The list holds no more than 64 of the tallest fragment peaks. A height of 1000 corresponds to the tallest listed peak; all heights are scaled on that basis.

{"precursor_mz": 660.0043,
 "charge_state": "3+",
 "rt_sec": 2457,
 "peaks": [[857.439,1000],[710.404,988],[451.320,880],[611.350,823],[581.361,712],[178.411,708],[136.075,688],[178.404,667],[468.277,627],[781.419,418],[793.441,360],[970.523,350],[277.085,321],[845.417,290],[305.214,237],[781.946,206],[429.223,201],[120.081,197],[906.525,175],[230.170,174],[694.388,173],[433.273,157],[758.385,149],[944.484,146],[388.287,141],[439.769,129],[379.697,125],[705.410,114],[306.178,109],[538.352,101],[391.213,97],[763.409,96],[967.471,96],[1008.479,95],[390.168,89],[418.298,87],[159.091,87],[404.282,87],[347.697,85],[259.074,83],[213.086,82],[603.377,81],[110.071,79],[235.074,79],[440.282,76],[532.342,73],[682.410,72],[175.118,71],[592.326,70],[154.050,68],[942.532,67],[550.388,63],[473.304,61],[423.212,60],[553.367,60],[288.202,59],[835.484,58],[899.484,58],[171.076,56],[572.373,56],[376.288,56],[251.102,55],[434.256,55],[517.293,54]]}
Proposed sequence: [TMTpro]-YLEM[Oxidation]IYSM[Oxidation]C[Carbamidomethyl]K[TMTpro] (confidence 0.99)
Precursor mass error: +0.2 ppm; Share of listed intensity explained: 69%; Cleavages seen: 9 of 9; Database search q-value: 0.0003; Protein: Importin-7 (IPO7, O95373); Location: 714-723; Stretches of unproven order: none
Peak identities:
Y immonium 136.075
internal SM[Oxidation] 235.074
internal YS 251.102
internal EM[Oxidation]-18 259.074
internal EM[Oxidation] 277.085
whole tag 305.214
y2^2 306.178
y3-64^2 347.697
y3^2 379.697
internal LEM[Oxidation] 390.168
y4-64^2 391.213
y4^2 423.212
a1 440.282
y1 451.320
b1 468.277
a2 553.367
b2 581.361
y2 611.350
a3 682.410
y3-64 694.388
b3 710.404
y3 758.385
y4-64 781.419
b4-64 793.441
y4 845.417
b4 857.439
b5-64 906.525
a5 942.532
y5-64 944.484
b5 970.523
y5 1008.479

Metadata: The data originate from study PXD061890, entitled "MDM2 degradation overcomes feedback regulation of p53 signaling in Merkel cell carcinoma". Organism: Homo sapiens. Enzyme used for proteolysis: trypsin. For these measurements the instrument was Orbitrap Fusion Lumos and fragmentation was done by HCD.